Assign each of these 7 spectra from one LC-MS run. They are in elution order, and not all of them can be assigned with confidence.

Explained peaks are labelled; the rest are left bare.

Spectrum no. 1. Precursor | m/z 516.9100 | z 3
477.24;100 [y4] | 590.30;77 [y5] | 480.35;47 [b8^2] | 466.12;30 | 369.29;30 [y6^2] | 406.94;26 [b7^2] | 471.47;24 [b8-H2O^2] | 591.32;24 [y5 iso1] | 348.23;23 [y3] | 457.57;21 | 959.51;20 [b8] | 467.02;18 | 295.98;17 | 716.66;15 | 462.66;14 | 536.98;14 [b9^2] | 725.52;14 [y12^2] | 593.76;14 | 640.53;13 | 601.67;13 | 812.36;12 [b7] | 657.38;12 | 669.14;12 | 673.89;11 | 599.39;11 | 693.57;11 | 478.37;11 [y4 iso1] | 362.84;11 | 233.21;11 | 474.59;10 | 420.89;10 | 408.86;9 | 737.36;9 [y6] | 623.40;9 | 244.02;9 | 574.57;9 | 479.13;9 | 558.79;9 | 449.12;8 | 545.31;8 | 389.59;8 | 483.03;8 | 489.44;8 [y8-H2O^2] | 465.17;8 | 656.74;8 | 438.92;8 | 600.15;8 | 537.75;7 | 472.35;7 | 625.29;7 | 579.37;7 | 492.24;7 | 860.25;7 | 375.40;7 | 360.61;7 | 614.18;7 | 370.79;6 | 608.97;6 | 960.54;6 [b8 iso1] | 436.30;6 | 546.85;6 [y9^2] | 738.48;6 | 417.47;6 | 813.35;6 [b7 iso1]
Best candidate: VNKDD[-18.0106]EEFIESNK
Confidence: long shot
Other possibilities: VNKD[-18.0106]DEEFIESNK - long shot; VNKDDE[-18.0106]EFIESNK - long shot; VNKDDEE[-18.0106]FIESNK - long shot
Same sequence; the site is what is uncertain.

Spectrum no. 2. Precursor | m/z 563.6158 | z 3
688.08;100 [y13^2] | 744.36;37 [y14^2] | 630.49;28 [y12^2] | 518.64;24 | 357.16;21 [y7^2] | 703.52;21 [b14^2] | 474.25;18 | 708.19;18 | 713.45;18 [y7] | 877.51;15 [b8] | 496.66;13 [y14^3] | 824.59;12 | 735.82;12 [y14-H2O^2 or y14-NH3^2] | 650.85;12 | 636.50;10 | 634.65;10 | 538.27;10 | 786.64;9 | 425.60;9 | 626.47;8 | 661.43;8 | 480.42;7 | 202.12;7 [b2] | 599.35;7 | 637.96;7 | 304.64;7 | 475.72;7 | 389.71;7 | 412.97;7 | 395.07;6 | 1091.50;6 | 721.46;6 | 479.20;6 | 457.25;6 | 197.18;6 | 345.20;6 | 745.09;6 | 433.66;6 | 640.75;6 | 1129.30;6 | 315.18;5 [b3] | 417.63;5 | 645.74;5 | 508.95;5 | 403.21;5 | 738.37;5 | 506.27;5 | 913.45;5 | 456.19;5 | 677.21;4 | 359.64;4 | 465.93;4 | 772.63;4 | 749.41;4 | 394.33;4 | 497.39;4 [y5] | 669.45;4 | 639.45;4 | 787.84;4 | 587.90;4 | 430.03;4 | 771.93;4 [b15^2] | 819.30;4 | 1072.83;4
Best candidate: SNLN[+0.9840]GRYAVSEAAAHK
Confidence: very likely
Other possibilities: nothing close
Formula: C71H113N23O25

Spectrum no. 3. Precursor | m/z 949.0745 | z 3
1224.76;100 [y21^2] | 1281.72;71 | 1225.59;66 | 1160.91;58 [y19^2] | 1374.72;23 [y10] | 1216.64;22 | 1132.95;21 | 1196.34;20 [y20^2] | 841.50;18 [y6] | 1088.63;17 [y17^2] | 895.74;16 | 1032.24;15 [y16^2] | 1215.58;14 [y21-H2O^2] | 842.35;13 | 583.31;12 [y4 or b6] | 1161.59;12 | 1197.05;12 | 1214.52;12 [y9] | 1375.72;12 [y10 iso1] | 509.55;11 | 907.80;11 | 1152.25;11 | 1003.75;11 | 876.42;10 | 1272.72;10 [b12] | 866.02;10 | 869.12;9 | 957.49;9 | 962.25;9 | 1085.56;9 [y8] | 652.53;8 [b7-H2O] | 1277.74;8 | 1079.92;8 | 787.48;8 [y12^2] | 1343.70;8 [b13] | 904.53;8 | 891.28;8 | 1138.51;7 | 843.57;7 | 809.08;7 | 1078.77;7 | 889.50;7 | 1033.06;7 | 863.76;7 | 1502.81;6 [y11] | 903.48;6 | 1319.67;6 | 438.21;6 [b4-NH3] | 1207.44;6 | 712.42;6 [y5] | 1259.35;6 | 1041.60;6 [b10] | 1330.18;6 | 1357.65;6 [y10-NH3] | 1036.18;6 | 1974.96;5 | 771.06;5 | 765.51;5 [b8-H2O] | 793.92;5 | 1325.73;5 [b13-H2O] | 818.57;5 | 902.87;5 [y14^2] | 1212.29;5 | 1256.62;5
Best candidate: [+27.9949]-KQLGAGSIEEC[+57.0215]AAKC[+57.0215]EEDEEFTC[+57.0215]R
Confidence: very likely
Other possibilities: nothing close
Formula: C114H181N33O46S3

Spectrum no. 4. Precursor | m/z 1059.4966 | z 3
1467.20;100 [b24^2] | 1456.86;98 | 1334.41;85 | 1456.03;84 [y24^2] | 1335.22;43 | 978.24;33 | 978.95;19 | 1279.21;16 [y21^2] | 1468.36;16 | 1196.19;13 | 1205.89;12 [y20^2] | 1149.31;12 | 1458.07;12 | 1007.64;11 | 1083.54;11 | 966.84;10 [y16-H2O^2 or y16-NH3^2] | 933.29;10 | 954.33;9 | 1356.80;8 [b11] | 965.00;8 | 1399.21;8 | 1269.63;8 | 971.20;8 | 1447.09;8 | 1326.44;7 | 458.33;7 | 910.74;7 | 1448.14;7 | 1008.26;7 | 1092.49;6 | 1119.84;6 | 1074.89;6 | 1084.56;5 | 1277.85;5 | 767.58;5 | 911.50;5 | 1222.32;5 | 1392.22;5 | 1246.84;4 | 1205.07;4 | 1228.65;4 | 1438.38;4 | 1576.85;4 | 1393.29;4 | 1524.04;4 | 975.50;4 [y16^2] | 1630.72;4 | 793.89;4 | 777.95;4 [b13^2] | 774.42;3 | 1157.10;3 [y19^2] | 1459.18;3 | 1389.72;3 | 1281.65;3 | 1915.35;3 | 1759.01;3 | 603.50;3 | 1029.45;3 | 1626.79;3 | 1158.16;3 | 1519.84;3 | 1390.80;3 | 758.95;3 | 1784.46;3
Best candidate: HQPQEFPTYVEPTN[+0.9840]DEIC[+57.0215]EAFRKDPK
Confidence: toss-up
Other possibilities: HQPQEFPTYVEPTNDEIC[+57.0215]EAFR[+0.9840]KDPK - long shot
Same sequence; the site is what is uncertain.

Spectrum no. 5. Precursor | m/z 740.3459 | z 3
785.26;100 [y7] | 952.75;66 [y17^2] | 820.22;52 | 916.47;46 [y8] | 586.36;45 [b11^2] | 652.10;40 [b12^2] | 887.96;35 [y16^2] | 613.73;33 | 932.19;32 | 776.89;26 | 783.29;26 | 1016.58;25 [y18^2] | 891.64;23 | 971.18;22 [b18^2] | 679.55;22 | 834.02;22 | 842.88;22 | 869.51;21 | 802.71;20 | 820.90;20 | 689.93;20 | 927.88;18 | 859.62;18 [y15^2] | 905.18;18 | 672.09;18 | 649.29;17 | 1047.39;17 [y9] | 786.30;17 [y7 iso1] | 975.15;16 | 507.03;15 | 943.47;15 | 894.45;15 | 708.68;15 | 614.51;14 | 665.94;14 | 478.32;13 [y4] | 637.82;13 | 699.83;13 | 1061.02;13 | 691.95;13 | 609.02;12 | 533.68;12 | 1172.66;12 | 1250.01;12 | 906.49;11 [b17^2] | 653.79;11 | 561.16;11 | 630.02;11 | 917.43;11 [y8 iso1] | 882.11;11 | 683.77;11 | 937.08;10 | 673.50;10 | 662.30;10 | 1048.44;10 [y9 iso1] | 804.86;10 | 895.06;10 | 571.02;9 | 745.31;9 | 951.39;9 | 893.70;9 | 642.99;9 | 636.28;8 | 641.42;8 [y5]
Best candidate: VSQEGLKLSNDMMGSYAEMK with an M+1 precursor
Confidence: near certain
Other possibilities: nothing close
Formula: C92H152N24O33S3

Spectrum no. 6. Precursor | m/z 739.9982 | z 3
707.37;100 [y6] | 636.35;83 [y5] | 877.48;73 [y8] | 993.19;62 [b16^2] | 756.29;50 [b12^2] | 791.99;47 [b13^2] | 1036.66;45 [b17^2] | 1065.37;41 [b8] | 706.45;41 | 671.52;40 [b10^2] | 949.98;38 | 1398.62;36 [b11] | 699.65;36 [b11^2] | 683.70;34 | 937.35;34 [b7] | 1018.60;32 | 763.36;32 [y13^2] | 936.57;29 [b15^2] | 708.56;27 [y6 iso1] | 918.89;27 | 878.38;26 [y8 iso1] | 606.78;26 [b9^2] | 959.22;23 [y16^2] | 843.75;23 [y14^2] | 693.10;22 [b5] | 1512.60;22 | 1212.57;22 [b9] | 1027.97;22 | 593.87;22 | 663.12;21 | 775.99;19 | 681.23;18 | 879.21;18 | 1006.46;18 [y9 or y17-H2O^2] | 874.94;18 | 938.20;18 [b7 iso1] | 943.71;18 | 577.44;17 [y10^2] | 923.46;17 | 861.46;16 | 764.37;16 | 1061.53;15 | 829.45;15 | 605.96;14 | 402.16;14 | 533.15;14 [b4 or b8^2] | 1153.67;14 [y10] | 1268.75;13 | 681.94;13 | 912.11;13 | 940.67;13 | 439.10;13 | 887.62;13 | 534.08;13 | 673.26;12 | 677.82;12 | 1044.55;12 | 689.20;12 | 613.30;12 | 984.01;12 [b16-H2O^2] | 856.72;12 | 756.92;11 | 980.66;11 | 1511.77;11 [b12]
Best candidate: [+27.9949]-C[+57.0215]LC[+57.0215]AC[+57.0215]PFKFEGIAC[+57.0215]EISK
Confidence: very likely
Other possibilities: nothing close
Formula: C95H148N24O29S4

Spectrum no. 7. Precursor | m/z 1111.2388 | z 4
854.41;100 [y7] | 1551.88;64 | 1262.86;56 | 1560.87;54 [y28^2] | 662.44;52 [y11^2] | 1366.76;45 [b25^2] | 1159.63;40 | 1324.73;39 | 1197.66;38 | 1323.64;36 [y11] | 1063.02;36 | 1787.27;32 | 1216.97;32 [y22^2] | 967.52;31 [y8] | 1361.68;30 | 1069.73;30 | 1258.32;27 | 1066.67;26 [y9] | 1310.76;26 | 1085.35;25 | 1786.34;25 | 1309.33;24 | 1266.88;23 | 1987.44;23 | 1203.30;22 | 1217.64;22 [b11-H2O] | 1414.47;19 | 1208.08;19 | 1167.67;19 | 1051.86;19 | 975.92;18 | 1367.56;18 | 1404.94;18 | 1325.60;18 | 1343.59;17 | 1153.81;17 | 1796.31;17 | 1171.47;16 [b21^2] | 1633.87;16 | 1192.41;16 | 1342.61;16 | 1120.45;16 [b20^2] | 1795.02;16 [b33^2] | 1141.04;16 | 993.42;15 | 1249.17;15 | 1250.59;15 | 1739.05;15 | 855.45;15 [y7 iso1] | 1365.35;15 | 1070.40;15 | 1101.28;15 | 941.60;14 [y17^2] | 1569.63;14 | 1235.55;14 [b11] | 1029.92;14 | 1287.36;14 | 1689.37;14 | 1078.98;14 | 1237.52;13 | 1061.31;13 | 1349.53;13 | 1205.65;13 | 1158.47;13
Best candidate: QMLC[+57.0215]TC[+57.0215]LGN[+0.9840]GVSC[+57.0215]QETAVTQTYGGNSNGEPC[+57.0215]VLPFTYNGR
Confidence: toss-up
Other possibilities: QMLC[+57.0215]TC[+57.0215]LGNGVSC[+57.0215]QETAVTQTYGGNSN[+0.9840]GEPC[+57.0215]VLPFTYNGR - long shot; Q[+0.9840]MLC[+57.0215]TC[+57.0215]LGNGVSC[+57.0215]QETAVTQTYGGNSNGEPC[+57.0215]VLPFTYNGR - long shot
Same sequence; the site is what is uncertain.

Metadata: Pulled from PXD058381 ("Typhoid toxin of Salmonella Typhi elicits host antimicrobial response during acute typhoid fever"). Material from Homo sapiens was analysed. The sample: material: blood plasma, immunodepleted of 14 abundant proteins. Proteins were subjected to digestion with trypsin. Data were collected with CID fragmentation on LTQ Orbitrap Elite. Fragment masses are of low resolution, good to about 0.5 m/z.